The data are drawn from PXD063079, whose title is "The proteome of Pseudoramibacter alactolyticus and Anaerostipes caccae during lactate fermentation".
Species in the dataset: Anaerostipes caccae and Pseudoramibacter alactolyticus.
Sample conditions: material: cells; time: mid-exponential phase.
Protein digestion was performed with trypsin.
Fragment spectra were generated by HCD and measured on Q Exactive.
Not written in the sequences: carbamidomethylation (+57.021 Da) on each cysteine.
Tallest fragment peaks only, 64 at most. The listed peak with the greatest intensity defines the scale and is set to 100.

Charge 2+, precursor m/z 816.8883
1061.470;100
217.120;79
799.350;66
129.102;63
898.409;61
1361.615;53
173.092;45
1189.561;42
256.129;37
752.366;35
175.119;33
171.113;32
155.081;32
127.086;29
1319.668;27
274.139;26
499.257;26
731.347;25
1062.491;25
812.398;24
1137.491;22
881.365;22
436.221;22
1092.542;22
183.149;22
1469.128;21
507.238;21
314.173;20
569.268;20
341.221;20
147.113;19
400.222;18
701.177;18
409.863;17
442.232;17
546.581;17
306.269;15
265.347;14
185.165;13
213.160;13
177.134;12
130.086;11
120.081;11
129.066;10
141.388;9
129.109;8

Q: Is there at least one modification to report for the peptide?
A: No reportable modification.

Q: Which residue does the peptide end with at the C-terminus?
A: Arginine, R.

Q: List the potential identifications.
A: TAVGDKYVYENMSR (high, 99%)

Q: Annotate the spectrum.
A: 155.081 b2-H2O; 173.092 b2; 175.119 y1; 400.222 internal VGDK; 499.257 b9^2; 507.238 y4; 898.409 y7; 1061.470 y8; 1189.561 y9; 1361.615 y11

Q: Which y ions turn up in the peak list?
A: y1, y4, y7, y8, y9 and y11.